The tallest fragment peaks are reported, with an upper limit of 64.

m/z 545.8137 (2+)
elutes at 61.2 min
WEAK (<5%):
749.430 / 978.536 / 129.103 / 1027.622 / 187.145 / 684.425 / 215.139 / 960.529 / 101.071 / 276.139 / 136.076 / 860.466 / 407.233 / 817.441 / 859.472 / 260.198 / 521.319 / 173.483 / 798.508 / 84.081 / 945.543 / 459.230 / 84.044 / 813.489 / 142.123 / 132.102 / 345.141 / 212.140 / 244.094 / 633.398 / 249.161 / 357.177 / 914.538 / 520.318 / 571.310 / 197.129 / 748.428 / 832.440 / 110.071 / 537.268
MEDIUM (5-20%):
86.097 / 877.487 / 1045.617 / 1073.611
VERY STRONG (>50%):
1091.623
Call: LTQDIIM(+15.99)KI
Match confidence: very high, 99%
Modifications: oxidation on M7; Formula: C48H87N11O15S; Precursor mass error: +2.3 ppm; Bond coverage: 7 of 8; Taxon: Homo sapiens
What each peak is: Q-17 immonium (84.044); K-17 immonium (84.081); L/I immonium (86.097); Q immonium (101.071); y1 (132.102); a2 (187.145); b2-18 (197.129); b2 (215.139); y2 (260.198); y3 (407.233); y4 (520.318); b5 (571.310); y5 (633.398); y6 (748.428)

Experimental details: The sample material stems from Homo sapiens. Recorded for this sample: run type: fraction series; strain: SK-N-MC expressing HLA-A*02:01; material: cells; health: Ewing sarcoma; treatment: untreated; extract: HLA class I peptides (bb7.2 immunoprecipitation); fraction: 6. Which protease was used? None; the peptides were measured undigested. The measurements were made on Orbitrap Fusion.